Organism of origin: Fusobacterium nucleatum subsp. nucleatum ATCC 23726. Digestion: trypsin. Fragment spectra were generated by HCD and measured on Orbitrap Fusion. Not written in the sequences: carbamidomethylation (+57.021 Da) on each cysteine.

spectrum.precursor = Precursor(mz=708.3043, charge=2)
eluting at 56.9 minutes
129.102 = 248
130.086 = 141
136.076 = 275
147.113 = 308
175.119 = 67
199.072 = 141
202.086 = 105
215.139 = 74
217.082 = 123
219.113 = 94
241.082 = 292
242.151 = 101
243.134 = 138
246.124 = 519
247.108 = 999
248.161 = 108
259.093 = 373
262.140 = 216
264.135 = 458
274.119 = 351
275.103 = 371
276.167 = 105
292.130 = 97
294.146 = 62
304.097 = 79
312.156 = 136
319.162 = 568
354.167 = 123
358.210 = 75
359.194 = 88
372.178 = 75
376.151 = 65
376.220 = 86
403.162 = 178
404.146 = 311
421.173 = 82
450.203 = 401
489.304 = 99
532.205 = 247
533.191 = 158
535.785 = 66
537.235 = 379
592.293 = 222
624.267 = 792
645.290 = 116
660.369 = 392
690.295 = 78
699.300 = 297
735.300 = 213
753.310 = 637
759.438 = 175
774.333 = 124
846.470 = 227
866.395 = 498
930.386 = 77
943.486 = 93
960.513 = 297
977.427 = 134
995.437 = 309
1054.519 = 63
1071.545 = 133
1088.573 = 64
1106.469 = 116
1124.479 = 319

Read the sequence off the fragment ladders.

A neutral mass of 1414.594 Da follows from the precursor at m/z 708.3043 with charge 2+.

y series, read from the C-terminus, beginning at water plus a proton (19.018):
y1 147.113: +128.095 = K
y2 262.140: +115.027 = D
y3 319.162: +57.022 = G
y4 450.203: +131.041 = M
y5 537.235: +87.032 = S
y6 624.267: +87.032 = S
y7 753.310: +129.043 = E
y8 866.395: +113.085 = L/I
y9 995.437: +129.042 = E
y10 1124.479: +129.042 = E
Final y -> MH+: 291.12 = perhaps Q + Y (order unknown)

Stepping through the b ions from the N-terminus, beginning from a proton (1.007):
b2 292.130: +291.123 = perhaps Q + Y (order unknown)
b3 421.173: +129.043 = E

That gives <gap 291.123>EELESSMGDK; these steps do not settle the rest. Any L could be I.

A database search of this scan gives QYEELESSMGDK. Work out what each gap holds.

Gap 291.123 -> QY (291.122)
Calculated mass 1414.592 Da; observed 1414.594 Da.

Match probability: 99%
Ion assignments:
y1-18: 129.102
y1-17: 130.086
imm. Y: 136.076
y1: 147.113
int. ES-18: 199.072
int. EL-28: 215.139
int. ES: 217.082
int. EE-18: 241.082
int. EL: 243.134
int. EE: 259.093
y2: 262.140
a2: 264.135
b2-18: 274.119
b2-17: 275.103
b2: 292.130
int. MGD: 304.097
y3: 319.162
int. EEL-18: 354.167
int. EEL: 372.178
b3-18: 403.162
b3-17: 404.146
b3: 421.173
y4: 450.203
b4-18: 532.205
b4-17: 533.191
y5: 537.235
y6: 624.267
b5-18: 645.290
prec-18^2+: 699.300
y7-18: 735.300
y7: 753.310
b6-18: 774.333
y8: 866.395
y9-18: 977.427
y9: 995.437
y10-18: 1106.469
y10: 1124.479